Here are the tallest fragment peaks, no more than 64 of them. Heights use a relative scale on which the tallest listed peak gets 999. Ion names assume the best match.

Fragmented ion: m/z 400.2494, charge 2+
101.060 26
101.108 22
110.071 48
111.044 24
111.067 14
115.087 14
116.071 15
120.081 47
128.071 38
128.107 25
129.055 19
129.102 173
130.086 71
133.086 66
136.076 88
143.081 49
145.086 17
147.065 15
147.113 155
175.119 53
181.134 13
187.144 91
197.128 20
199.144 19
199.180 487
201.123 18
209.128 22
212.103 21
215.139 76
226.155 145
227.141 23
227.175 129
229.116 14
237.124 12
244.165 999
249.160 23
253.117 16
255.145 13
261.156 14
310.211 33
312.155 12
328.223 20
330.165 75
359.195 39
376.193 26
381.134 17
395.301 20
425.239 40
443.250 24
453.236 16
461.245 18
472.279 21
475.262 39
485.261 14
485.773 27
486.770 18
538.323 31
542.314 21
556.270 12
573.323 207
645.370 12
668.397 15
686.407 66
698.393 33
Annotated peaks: 101.108 -> K immonium; 129.102 -> y(1)-18; 130.086 -> y(1)-17; 147.113 -> y(1); 187.144 -> internal LT-28; 197.128 -> internal LT-18; 199.180 -> a(2); 215.139 -> internal LT; 226.155 -> y(2)-18; 227.141 -> y(2)-17; 227.175 -> b(2); 244.165 -> y(2); 310.211 -> b(3)-18; 312.155 -> internal TLD-18; 328.223 -> b(3); 330.165 -> internal TLD; 359.195 -> y(3); 443.250 -> internal LTLD; 472.279 -> y(4); 538.323 -> b(5)-18; 573.323 -> y(5); 668.397 -> y(6)-18; 686.407 -> y(6)
Potential peptides:
* LLTLDPK 99%
Modifications: none
Monoisotopic mass: 798.4851 Da
Precursor mass error: -1.1 ppm
Matched intensity: 74%
Cleavages seen: 6 of 6
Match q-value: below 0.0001
Neutral mass: 798.484 Da

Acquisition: Origin (species): Drosophila melanogaster. Protease for the digest: trypsin. Spectra were recorded on Q Exactive using HCD fragmentation.